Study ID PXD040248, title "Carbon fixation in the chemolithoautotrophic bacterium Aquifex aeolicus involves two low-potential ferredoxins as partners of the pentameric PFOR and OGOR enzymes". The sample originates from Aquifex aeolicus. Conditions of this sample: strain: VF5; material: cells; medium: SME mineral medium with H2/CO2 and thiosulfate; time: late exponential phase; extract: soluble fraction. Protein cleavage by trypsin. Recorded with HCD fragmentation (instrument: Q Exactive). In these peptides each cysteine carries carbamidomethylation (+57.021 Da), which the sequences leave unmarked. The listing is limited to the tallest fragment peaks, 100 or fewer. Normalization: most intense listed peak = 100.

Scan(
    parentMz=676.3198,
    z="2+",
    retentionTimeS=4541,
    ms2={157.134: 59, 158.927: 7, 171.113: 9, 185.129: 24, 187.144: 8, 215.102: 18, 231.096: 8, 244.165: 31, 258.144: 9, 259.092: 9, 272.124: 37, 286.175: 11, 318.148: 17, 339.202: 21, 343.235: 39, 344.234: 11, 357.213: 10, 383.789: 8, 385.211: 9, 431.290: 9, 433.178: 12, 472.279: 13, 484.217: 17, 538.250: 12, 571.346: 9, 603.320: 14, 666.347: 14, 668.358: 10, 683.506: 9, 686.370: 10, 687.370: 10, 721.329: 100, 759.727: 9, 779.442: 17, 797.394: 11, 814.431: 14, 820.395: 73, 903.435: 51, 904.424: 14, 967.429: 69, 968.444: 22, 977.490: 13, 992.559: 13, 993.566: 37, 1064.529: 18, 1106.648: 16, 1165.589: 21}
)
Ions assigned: y6 at 721.33, y7 +V at 820.40, y8 +M(+15.99) at 967.43, y8^2 at 484.22, b2 +VD at 215.10, b3 +G at 272.12, b4 +I at 385.21, y8-CH4SO at 903.44, a4 at 357.21, int GIM(+15.99) at 318.15, int DGIM(+15.99) at 433.18
Proposed sequence: VDGIM(+15.99)VGCETVR - fairly high
PTMs: oxidation on M5
Elemental formula: C54H94N16O20S2
Share of listed intensity explained: 42%
Bond coverage: 5 of 11
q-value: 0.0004
Species: Aquifex aeolicus
Measured neutral mass: 1350.625 Da
Order taken from the database: V1-D2, G7-R12
Likely co-fragmented peptide: ALTSYQDVEPVK/2 at m/z 675.35, with b2 at 185.13, b3 at 286.18, y3 at 343.24, y4 at 472.28, y5 at 571.35, y6 at 686.37, y7 at 814.43, y8 at 977.49, y9 at 1064.53